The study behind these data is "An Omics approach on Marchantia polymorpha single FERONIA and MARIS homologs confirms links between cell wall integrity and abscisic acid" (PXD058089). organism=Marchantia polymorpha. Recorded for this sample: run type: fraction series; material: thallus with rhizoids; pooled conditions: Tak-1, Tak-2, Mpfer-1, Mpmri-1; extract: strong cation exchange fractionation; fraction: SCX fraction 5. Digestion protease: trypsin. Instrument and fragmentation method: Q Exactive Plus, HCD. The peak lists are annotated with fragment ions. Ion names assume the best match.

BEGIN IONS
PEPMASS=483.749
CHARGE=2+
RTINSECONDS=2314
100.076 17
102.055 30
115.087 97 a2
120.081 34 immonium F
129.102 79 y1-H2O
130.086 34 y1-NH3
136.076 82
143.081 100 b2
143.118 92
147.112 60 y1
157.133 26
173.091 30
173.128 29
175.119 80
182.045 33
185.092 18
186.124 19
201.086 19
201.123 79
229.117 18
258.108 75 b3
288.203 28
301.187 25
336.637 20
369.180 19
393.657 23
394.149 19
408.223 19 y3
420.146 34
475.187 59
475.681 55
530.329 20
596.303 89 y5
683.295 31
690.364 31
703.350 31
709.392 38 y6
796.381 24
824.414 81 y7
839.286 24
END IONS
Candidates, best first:
1) AADISTNFK (0.99)
Modifications: none | Molecular formula: C42H67N11O15 | Calculated monoisotopic mass: 965.4818 Da | Matched intensity: 41% | Precursor neutral mass: 965.483 Da | Specificity: one end was not made by the enzyme | Order not shown by the fragments: S5-T6, N7-F8